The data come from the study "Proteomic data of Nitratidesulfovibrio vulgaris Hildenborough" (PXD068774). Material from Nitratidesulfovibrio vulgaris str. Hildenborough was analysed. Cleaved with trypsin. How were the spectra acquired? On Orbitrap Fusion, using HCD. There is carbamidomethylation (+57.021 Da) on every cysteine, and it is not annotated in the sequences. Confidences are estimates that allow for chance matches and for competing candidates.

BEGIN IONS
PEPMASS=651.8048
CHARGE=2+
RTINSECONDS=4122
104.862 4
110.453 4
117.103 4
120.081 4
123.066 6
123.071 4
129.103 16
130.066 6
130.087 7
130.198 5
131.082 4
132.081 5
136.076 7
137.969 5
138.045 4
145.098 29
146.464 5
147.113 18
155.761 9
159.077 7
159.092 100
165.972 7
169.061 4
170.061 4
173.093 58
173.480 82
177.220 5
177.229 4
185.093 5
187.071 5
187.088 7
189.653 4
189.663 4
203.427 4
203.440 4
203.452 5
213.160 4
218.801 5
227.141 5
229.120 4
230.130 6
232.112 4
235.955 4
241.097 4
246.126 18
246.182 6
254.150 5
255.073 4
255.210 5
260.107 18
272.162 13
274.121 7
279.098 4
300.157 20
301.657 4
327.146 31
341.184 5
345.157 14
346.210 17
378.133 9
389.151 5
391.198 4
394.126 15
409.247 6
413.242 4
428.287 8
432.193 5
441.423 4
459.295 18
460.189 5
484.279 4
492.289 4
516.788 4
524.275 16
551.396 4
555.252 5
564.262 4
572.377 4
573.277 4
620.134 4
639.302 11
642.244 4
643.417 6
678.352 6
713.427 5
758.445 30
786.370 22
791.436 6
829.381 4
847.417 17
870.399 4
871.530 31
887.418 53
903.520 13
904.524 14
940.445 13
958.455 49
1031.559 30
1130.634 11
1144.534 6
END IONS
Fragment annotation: 147.11 -> y1 +K | 246.18 -> y2 +V | 409.25 -> y3 +Y | 524.28 -> y4 +D | 639.30 -> y5 +D | 786.37 -> y6 +F | 887.42 -> y7 +T | 958.46 -> y8 +A | 1144.53 -> y9 +W | 159.08 -> b2 +AS | 345.16 -> b3 +W | 129.10 -> y1-H2O | 130.09 -> y1-NH3 | 870.40 -> y7-NH3 | 940.45 -> y8-H2O | 564.26 -> y9-NH3++ | 327.15 -> b3-H2O | 131.08 -> a2 | 378.13 -> internal FDD | 394.13 -> internal DDY | 120.08 -> imm F | 136.08 -> imm Y | 159.09 -> imm W
Top candidate: ASWATFDDYVK
Posterior probability: 99%
Formula: C61H83N13O19
Bonds covered: 9 of 10
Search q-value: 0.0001
Source protein: Formate dehydrogenase, alpha subunit, selenocysteine-containing (fdnG-2, Q728X0)
Residues: 467-477
Organism: Nitratidesulfovibrio vulgaris
Order taken from the database: A1-S2
Looks chimeric with: TAVCIDAILAQK, 2+, precursor 651.86. Ions: 173.09 -> b2 | 272.16 -> b3 | 346.21 -> y3 | 432.19 -> b4 | 459.30 -> y4 | 572.38 -> y5 | 643.42 -> y6 | 758.45 -> y7 | 871.53 -> y8 | 1031.56 -> y9 | 1130.63 -> y10